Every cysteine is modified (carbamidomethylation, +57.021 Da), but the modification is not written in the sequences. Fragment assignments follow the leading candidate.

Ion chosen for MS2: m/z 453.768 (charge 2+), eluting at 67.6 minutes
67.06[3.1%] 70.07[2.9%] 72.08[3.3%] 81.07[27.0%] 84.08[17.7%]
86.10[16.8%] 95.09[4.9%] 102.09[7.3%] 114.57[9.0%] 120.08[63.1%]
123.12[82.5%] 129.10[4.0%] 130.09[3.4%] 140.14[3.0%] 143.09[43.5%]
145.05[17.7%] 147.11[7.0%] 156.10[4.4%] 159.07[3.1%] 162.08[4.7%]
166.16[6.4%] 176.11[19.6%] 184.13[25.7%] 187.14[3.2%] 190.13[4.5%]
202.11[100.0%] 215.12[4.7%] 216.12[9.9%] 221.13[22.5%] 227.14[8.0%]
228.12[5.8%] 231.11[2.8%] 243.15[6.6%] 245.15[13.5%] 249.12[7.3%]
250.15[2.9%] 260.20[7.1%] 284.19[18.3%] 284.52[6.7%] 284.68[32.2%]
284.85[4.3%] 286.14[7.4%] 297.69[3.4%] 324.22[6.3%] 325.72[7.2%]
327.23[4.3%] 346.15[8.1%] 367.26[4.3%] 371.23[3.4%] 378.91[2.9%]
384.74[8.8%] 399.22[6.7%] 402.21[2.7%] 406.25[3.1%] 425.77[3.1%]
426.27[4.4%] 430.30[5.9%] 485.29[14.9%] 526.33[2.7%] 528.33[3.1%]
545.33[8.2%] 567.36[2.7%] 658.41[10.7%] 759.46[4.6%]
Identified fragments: 84.08 (imm. K-NH3) | 86.10 (imm. L/I) | 120.08 (imm. F) | 129.10 (y1-H2O) | 130.09 (y1-NH3) | 147.11 (y1) | 221.13 (a2) | 231.11 (b2-H2O) | 249.12 (b2) | 260.20 (y2) | 286.14 (internal-IDG) | 371.23 (y7-H2O(2+)) | 399.22 (internal-IDGL) | 430.30 (y4) | 545.33 (y5) | 658.41 (y6) | 759.46 (y7)
Match: FTIDGLIK
Posterior probability: 95%
Elemental formula: C43H71N9O12; Calculated monoisotopic mass: 905.5222 Da; Intensity explained: 26%; Backbone bonds with an ion: 6 of 7; Protein match: NosD copper-binding protein (Esi_0395_0016, D7G073); Species: Ectocarpus siliculosus; Observed mass: 905.521 Da

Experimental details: Sample from Ectocarpus siliculosus. Sample details: strain: Ec32; material: histones from isolated nuclei; extract: acid-extracted histones, SDS-PAGE gel band, protease digest. Protease for the digest: trypsin. The instrument was Q Exactive HF-X, and the fragmentation method was HCD.